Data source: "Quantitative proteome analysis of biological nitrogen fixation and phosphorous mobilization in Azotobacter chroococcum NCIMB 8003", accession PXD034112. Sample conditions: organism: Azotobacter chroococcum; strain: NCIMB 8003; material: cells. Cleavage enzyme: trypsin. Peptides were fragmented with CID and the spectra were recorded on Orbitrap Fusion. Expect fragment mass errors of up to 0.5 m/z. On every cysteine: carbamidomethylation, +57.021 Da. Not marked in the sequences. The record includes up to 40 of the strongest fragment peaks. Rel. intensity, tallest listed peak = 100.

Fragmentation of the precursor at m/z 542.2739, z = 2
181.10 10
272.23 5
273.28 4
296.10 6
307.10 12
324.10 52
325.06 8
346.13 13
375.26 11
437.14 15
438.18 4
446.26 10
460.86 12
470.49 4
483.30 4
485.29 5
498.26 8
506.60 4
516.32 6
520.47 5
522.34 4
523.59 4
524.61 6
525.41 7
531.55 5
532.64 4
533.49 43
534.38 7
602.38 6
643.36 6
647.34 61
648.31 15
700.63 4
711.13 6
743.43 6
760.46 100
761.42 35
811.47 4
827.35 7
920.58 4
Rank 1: YCINSASLR - secure
Explained intensity: 74%
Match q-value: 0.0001
Marked peaks: 375.26 y3 | 446.26 y4 | 647.34 y6 | 760.46 y7 | 920.58 y8 | 460.86 y8^2 | 324.10 b2 | 437.14 b3 | 516.32 y5-17 | 743.43 y7-17 | 307.10 b2-17 | 296.10 a2 | 533.49 parent-18^2 | 438.18 b3 M+1 | 648.31 y6 M+1 | 761.42 y7 M+1